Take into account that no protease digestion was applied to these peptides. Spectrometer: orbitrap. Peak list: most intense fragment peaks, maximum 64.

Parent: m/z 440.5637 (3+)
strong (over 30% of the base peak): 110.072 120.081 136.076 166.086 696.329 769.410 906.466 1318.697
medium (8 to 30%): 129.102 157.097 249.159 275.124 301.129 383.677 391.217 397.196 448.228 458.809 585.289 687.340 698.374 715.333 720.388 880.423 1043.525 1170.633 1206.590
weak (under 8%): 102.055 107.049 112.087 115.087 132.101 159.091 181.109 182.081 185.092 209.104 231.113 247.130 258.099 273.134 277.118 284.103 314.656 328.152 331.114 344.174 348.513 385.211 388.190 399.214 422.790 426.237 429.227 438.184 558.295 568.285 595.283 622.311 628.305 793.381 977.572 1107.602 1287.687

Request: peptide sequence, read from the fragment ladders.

The precursor m/z of 440.5637 at charge 3+ translates to a neutral mass of 1318.669 Da.

y ions in order from the C-terminus, measured from water plus a proton (19.018):
y? 448.228: +429.210 = a gap that this step does not resolve
y? 585.289: +137.061 = H
y? 698.374: +113.085 = L/I
y? 769.410: +71.036 = A
y? 906.466: +137.056 = H
y? 1043.525: +137.059 = H
y? 1206.590: +163.065 = Y
Subtracting the last y ion from MH+: 113.09 = L/I

The steps fix LYHHALH[429.210 Da], where a mass stands for residues that they leave open. Any L could be I.

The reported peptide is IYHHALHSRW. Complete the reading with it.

The gap of 429.210 is SRW, calculated 429.212.
The whole peptide comes to 1318.668 Da, against 1318.669 measured.

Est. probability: 99%
Assignments: 448.228 y_3, 585.289 y_4, 698.374 y_5, 769.410 y_6, 385.211 y_6(2+), 906.466 y_7, 1043.525 y_8, 348.513 y_8(3+), 1206.590 y_9, 622.311 b_5, 558.295 b_9(2+), 344.174 y_2-17, 595.283 y_9-17(2+), 249.159 a_2, 110.072 Imm-H, 112.087 Imm-R-17, 136.076 Imm-Y, 159.091 Imm-W